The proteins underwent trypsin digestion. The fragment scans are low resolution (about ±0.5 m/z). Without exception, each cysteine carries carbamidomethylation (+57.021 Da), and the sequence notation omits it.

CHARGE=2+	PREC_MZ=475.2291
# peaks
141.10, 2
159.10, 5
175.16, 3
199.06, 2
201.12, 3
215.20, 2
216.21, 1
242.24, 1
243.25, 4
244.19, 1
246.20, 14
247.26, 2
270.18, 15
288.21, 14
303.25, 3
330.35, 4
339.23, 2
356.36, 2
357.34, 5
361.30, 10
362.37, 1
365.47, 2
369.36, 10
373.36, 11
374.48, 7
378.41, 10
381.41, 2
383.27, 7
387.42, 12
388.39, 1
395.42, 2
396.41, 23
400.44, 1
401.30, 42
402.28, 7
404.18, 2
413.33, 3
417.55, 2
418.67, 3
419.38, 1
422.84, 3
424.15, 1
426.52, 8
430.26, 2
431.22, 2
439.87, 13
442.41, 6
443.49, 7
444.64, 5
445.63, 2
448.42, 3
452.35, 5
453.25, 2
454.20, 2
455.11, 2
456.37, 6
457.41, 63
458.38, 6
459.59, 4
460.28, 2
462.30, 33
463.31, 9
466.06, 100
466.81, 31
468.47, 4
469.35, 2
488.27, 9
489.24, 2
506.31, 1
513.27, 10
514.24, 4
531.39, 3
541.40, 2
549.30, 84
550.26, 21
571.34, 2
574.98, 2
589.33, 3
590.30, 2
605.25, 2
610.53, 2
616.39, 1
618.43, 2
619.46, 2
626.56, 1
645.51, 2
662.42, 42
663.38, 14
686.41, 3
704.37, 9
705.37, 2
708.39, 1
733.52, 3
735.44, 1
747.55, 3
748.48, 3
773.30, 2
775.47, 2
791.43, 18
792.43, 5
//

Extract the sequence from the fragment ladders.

For precursor m/z 475.2291 and charge 2+: neutral mass 948.444 Da.

y ladder, starting at 19.018 for water plus a proton, read from the C-terminus:
y1 175.16: +156.14 = R
y2 246.20: +71.04 = A
y3 361.30: +115.10 = D
y4 462.30: +101.00 = T
y5 549.30: +87.00 = S
y6 662.42: +113.12 = L/I
y7 791.43: +129.01 = E
Remaining mass between the last y ion and MH+: 158.02 = possibly A + S, or G + T (order not shown)

Reading the b ions from the N-terminus, with a proton (1.007) as the start:
b2 159.10: +158.09 = possibly A + S, or G + T (order not shown)
b3 288.21: +129.11 = E
b4 401.30: +113.09 = L/I
b5 488.27: +86.97 = S
b6 589.33: +101.06 = T
b7 704.37: +115.04 = D
Taking water and the last b ion from MH+ leaves 227.07 = possibly A + R, or K/Q + V, or L/I + N (order not shown)

Combined: [158.09]ELSTDAR. These steps give only the mass of each gap. L is written for L/I.

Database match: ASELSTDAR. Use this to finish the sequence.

AS accounts for the 158.09 gap (calc. 158.069).
Whole peptide: calculated 948.451 Da, measured 948.444.

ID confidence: highly likely
Peak annotations:
m/z 175.16: y1
m/z 246.20: y2
m/z 361.30: y3
m/z 462.30: y4
m/z 549.30: y5
m/z 662.42: y6
m/z 791.43: y7
m/z 396.41: y7^2
m/z 439.87: y8^2
m/z 159.10: b2
m/z 288.21: b3
m/z 401.30: b4
m/z 488.27: b5
m/z 589.33: b6
m/z 704.37: b7
m/z 531.39: y5-18
m/z 387.42: y7-18^2
m/z 141.10: b2-18
m/z 270.18: b3-18
m/z 383.27: b4-18
m/z 686.41: b7-18
m/z 466.06: precursor-18^2
m/z 362.37: y3 M+1
m/z 402.28: b4 M+1
m/z 463.31: y4 M+1
m/z 489.24: b5 M+1
m/z 550.26: y5 M+1
m/z 663.38: y6 M+1
m/z 705.37: b7 M+1
m/z 792.43: y7 M+1